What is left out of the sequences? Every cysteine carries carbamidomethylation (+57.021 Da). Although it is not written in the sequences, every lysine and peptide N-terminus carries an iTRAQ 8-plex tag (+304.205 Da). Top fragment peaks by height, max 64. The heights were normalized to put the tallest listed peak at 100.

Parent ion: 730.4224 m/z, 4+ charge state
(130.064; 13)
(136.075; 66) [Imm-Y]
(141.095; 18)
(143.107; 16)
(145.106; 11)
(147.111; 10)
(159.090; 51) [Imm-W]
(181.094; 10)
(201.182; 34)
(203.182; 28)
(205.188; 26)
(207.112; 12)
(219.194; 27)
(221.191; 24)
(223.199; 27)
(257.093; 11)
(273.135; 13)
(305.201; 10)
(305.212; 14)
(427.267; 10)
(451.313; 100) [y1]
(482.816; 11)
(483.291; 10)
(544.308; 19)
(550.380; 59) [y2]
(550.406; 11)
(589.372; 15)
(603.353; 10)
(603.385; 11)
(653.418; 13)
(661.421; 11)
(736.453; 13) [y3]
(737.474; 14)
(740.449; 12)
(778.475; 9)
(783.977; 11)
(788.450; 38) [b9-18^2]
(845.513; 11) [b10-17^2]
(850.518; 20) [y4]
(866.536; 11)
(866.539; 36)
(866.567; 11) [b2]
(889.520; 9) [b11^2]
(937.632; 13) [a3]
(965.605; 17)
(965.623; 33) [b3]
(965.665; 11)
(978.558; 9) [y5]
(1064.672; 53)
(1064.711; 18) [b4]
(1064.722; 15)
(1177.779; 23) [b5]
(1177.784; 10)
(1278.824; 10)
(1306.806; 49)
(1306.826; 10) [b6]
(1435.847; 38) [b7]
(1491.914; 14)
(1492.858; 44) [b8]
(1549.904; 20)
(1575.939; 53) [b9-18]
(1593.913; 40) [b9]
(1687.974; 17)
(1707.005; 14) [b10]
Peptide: KEVVLEEGTIAYQNWVK
Conf.: 0.99
Modified residues: only the fixed ones; Formula: C113[13C]21H216N31[15N]3O37; Precursor mass error: -2.6 ppm; Explained intensity: 48%; Bond coverage: 15 of 16; Species: Felis catus; Neutral mass: 2917.660 Da

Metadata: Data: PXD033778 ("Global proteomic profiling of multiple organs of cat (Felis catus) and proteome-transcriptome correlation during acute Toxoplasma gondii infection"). Sample: Felis catus. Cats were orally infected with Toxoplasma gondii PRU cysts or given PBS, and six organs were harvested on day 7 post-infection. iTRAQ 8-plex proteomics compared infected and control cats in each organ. Sample conditions: time: 7 days post-infection. The protease here was trypsin. Recorded on TripleTOF 5600.